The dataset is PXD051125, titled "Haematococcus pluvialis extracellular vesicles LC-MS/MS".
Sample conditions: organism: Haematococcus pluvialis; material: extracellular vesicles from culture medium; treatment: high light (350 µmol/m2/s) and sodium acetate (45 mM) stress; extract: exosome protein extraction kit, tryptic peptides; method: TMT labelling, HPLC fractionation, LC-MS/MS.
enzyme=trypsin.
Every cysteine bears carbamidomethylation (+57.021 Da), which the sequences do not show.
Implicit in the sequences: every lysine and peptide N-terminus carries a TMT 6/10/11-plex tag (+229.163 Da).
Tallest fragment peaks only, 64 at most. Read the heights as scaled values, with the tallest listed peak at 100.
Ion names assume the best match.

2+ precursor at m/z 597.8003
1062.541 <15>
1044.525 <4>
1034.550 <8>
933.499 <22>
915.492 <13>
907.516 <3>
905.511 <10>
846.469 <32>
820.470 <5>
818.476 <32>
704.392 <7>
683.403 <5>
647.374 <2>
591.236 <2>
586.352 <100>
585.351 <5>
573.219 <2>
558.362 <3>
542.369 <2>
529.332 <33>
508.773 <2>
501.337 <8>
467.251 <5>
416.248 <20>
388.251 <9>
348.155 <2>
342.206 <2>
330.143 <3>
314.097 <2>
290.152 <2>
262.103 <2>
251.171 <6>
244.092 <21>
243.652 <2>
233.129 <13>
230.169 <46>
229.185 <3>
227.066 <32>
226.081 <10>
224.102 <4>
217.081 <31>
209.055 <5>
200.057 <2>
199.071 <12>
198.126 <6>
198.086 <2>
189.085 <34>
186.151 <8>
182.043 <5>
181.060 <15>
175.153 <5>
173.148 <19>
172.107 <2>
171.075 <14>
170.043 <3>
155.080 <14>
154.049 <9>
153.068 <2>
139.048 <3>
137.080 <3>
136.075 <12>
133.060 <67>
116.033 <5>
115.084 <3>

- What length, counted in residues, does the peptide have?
  8 residues.

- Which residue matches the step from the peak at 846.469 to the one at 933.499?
  Measured gap 87.030 versus residue mass 87.032: a match to serine (S).

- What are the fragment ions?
  116.033  y1-NH3
133.060  y1
136.075  immonium Y
137.080  immonium Y 13C
155.080  int. GP
189.085  int. SE-CO
199.071  int. SE-H2O
217.081  int. SE
230.169  tag ion
244.092  y2-H2O
262.103  y2
330.143  int. PYS-H2O
348.155  int. PYS
388.251  a1
416.248  b1
501.337  a2
529.332  b2
558.362  a3
586.352  b3
591.236  y5-H2O
683.403  b4
818.476  a5
846.469  b5
905.511  a6
915.492  b6-H2O
933.499  b6
1034.550  a7
1044.525  b7-H2O
1062.541  b7

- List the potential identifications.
  WLGPYSEN [0.99]